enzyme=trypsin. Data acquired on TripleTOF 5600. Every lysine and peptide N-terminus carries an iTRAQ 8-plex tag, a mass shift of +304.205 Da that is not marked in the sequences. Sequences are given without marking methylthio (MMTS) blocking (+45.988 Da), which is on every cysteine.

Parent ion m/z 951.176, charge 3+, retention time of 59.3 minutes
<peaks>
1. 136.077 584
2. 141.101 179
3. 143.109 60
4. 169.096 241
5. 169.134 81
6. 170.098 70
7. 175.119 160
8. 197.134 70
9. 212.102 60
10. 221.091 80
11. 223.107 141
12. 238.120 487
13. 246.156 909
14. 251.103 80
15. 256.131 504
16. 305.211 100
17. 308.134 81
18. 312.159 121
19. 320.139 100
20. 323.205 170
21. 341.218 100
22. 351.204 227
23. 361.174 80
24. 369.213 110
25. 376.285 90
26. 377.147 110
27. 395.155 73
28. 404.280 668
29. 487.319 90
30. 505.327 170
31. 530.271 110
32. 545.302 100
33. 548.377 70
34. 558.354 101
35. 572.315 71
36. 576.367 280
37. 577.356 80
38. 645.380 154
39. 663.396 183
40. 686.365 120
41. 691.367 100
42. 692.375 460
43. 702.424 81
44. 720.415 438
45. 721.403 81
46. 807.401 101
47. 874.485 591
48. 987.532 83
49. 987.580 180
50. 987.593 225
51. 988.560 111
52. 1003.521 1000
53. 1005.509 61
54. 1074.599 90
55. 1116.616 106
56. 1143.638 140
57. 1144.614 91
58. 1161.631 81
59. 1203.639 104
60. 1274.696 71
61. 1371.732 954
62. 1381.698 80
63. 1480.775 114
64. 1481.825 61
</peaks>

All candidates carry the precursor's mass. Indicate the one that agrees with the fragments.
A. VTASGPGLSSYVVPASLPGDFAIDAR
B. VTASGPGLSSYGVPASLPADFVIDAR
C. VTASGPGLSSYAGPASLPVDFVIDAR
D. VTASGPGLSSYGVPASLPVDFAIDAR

D: VTASGPGLSSYGVPASLPVDFAIDAR. The counts of b and y ions that match are 14 for A, 18 for B, 12 for C and 21 for D.

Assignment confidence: almost certain, 99%
Fragment annotation: imm Y 136.077, PA-CO internal 141.101, PA internal 169.096, PA internal isotope 170.098, y1 175.119, GPG internal 212.102, YG internal 221.091, SY-CO internal 223.107, PAS-H2O internal 238.120, y2 246.156, SY internal 251.103, PAS internal 256.131, intact tag 305.211, PASL internal 369.213, a1 376.285, SSYG internal 395.155, b1 404.280, b2-H2O 487.319, b2 505.327, y5 545.302, a3 548.377, b3-H2O 558.354, b3 576.367, b4-H2O 645.380, b4 663.396, y13++ 686.365, y6 692.375, b5 720.415, y7 807.401, b7 874.485, b8 987.580, y9 1003.521, b9 1074.599, y10 1116.616, b10-H2O 1143.638, b10 1161.631, y11 1203.639, y12 1274.696, y13 1371.732, b13 1480.775